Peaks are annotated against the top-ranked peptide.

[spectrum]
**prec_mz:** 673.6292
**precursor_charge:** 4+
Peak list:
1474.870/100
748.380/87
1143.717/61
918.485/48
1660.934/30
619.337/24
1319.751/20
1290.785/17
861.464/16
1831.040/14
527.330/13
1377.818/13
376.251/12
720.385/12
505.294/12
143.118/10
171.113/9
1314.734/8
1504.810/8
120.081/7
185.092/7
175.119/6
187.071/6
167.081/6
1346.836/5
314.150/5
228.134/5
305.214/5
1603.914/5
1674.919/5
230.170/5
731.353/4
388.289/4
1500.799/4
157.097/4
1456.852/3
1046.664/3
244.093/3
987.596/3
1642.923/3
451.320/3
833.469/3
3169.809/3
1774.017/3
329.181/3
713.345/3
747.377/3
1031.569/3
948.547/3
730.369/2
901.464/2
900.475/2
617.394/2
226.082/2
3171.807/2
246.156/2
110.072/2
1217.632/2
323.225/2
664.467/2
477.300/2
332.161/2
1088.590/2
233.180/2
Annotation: [(175.12, "y1 +R"), (246.16, "y2 +A"), (527.33, "y5 +PAI"), (1046.66, "y7 +SK[TMTpro]"), (1143.72, "y8 +P"), (1290.79, "y9 +F"), (1377.82, "y10 +S"), (1474.87, "y11 +P"), (1603.91, "y12 +E"), (1660.93, "y13 +G"), (1774.02, "y14 +I"), (1831.04, "y15 +G"), (376.25, "b1 +[TMTpro]-A"), (505.29, "b2 +E"), (619.34, "b3 +N"), (748.38, "b4 +E"), (861.46, "b5 +I"), (918.49, "b6 +G"), (1031.57, "b7 +I"), (1088.59, "b8 +G"), (1217.63, "b9 +E"), (1456.85, "y11-H2O"), (1642.92, "y13-H2O"), (730.37, "b4-H2O"), (731.35, "b4-NH3"), (900.48, "b6-H2O"), (901.46, "b6-NH3"), (477.30, "a2"), (720.39, "a4"), (833.47, "a5"), (143.12, "internal-IG-CO"), (157.10, "internal-PS-CO"), (167.08, "internal-PS-H2O"), (171.11, "internal-IG"), (185.09, "internal-PS"), (187.07, "internal-GE"), (226.08, "internal-EN-H2O"), (228.13, "internal-GIG"), (244.09, "internal-EN"), (314.15, "internal-PSF-H2O"), (332.16, "internal-PSF"), (617.39, "internal-PSK[TMTpro]"), (948.55, "internal-PSFPSK[TMTpro]"), (120.08, "F immonium"), (305.21, "whole tag")]
Sequence: [TMTpro]-AENEIGIGEPSFPSK[TMTpro]PAIAR (99%)
PTMs: a TMTpro tag on the N-terminus and a TMTpro tag on K15; Explained intensity: 87%; Backbone bonds with an ion: 16 of 19; From protein: Titin (TTN, A0A9F5I8Y1); Residues: 17765-17784; Species: Python bivittatus; Observed mass: 2690.488 Da; Order taken from the database: S14-K15, P16-I18

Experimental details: This sample is of Python bivittatus origin. The sample: material: heart ventricle tissue; mixed: pooled feeding timepoints (TMT multiplex). The peptides result from digestion with trypsin. Mass spectrometer: Q Exactive HF-X. The software merged each recognised isotope cluster into one peak at charge 1.